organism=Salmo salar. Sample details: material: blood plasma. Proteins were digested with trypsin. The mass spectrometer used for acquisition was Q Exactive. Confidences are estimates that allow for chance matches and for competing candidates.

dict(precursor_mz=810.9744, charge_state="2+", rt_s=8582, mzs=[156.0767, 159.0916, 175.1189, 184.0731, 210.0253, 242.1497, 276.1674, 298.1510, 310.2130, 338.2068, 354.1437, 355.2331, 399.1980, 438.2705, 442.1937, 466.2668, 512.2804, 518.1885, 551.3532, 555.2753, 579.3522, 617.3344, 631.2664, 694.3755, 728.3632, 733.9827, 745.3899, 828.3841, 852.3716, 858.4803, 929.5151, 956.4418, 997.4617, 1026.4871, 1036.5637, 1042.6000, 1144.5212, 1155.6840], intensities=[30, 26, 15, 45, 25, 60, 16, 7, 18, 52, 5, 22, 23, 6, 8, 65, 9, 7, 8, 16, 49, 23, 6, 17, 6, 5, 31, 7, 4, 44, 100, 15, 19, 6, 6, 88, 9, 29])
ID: (pyro)-QILQIIALQNQVTR [very high]
Calculated monoisotopic mass: 1619.9359 Da
Precursor mass error: -1.0 ppm
Backbone bonds with an ion: 9 of 13
From protein: Leucine-rich repeat-containing protein DDB_G0290503 isoform X1 (LOC106569441, A0ABM3CUI0)
Measured neutral mass: 1619.934 Da
Annotation:
  175.12 y1
  242.15 internal-LQ
  276.17 y2
  310.21 a3
  338.21 b3
  355.23 internal-ILQ
  438.27 a4
  466.27 b4
  551.35 a5
  579.35 b5
  617.33 y5
  728.36 y6-NH3
  745.39 y6
  858.48 y7
  929.52 y8
  1042.60 y9
  1155.68 y10